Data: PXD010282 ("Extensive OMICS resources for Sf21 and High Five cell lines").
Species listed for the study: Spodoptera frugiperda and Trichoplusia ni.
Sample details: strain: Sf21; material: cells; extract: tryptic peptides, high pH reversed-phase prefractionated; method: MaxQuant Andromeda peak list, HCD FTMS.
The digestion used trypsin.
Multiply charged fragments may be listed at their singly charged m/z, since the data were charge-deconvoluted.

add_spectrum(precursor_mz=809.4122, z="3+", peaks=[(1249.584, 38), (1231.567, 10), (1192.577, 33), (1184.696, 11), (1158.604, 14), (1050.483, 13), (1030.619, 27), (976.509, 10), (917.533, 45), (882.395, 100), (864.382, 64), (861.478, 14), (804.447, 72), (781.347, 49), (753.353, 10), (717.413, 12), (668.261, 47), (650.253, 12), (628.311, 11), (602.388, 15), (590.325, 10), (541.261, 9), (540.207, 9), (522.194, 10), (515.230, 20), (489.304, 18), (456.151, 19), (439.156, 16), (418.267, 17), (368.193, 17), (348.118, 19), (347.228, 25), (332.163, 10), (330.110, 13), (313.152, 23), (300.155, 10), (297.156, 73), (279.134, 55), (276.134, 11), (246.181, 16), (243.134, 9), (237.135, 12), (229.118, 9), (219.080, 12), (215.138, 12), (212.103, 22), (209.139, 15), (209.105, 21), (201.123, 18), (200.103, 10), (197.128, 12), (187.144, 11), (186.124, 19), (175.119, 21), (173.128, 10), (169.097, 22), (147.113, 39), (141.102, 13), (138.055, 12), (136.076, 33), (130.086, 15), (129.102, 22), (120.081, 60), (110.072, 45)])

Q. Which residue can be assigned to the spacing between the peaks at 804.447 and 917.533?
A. They sit 113.086 apart, and that matches leucine or isoleucine (L/I) (residue mass 113.084).

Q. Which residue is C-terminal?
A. Lysine [K].

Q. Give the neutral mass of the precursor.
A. Take the m/z, subtract 1.00728, multiply what remains by 3, and you get 2425.215 Da.

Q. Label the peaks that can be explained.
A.
* 147.113 = y1 +K
* 246.181 = y2 +V
* 347.228 = y3 +T
* 418.267 = y4 +A
* 489.304 = y5 +A
* 602.388 = y6 +L
* 717.413 = y7 +D
* 804.447 = y8 +S
* 917.533 = y9 +I
* 1030.619 = y10 +L
* 209.105 = b2 +HA
* 439.156 = b4 +DD
* 540.207 = b5 +T
* 668.261 = b6 +Q
* 781.347 = b7 +L
* 882.395 = b8 +T
* 1050.483 = b10 +PA
* 1249.584 = b12 +QA
* 129.102 = y1-H2O
* 130.086 = y1-NH3
* 201.123 = y4-NH3²⁺
* 1184.696 = y12-CH4SO
* 522.194 = b5-H2O
* 650.253 = b6-H2O
* 864.382 = b8-H2O
* 1231.567 = b12-H2O
* 753.353 = a7
* 141.102 = int. PA-CO
* 169.097 = int. PA
* 187.144 = int. LT-CO
* 197.128 = int. LT-H2O
* 200.103 = int. AQ
* 215.138 = int. LT
* 219.080 = int. AM[+15.9949]
* 229.118 = int. DL
* 297.156 = int. PAQ
* 300.155 = int. DLA
* 332.163 = int. AM[+15.9949]L
* 368.193 = int. PAQA
* 515.230 = int. PAQAM[+15.9949]
* 628.311 = int. PAQAM[+15.9949]L
* 110.072 = Imm-H

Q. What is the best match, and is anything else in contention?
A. HADDTQLTPAQAM[+15.9949]LISDLAATVK
Match probability: 99%
Close rivals: n/a

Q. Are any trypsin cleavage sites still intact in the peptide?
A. No missed cleavages.

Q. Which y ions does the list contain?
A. y1, y2, y3, y4, y5, y6, y7, y8, y9 and y10.